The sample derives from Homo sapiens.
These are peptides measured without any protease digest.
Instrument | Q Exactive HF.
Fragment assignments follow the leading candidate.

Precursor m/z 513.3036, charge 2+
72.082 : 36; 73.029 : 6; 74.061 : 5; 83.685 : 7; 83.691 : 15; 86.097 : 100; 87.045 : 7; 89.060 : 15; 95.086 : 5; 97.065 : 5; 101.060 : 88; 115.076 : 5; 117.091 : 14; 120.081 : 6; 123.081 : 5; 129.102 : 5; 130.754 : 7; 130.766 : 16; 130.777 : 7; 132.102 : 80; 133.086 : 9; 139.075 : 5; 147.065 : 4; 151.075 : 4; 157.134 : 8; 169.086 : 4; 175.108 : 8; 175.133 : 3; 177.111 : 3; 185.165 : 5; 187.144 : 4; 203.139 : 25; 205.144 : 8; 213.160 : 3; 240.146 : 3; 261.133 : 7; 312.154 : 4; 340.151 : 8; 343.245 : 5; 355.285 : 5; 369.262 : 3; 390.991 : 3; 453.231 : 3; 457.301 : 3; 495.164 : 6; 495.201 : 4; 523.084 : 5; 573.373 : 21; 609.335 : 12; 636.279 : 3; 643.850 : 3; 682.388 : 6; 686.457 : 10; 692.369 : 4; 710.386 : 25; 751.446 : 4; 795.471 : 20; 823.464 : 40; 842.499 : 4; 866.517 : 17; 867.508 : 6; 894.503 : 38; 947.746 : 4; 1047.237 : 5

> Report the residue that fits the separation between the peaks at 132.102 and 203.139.
The gap amounts to 71.037; the matching residue is alanine (A) at residue mass 71.037.

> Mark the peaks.
132.102  y1 +L
203.139  y2 +A
573.373  y5 +RTL
686.457  y6 +L
340.151  b3 +[-17.0265]-QEV
453.231  b4 +L
609.335  b5 +R
710.386  b6 +T
823.464  b7 +L
894.503  b8 +A
692.369  b6-H2O
312.154  a3
682.388  a6
795.471  a7
185.165  int(VL-CO)
213.160  int(VL)
369.262  int(VLR)
72.082  Imm-V
74.061  Imm-T
86.097  Imm-L/I

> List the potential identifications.
[-17.0265]-QEVLRTLAL (0.99)

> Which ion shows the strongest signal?
m/z 86.097 represents Imm-L/I, namely the immonium ion of leucine or isoleucine.

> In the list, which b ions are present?
b3, b4, b5, b6, b7 and b8.

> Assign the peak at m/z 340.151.
That's b3 at m/z 340.151, in other words the first 3 residues (QEV), charge 1+.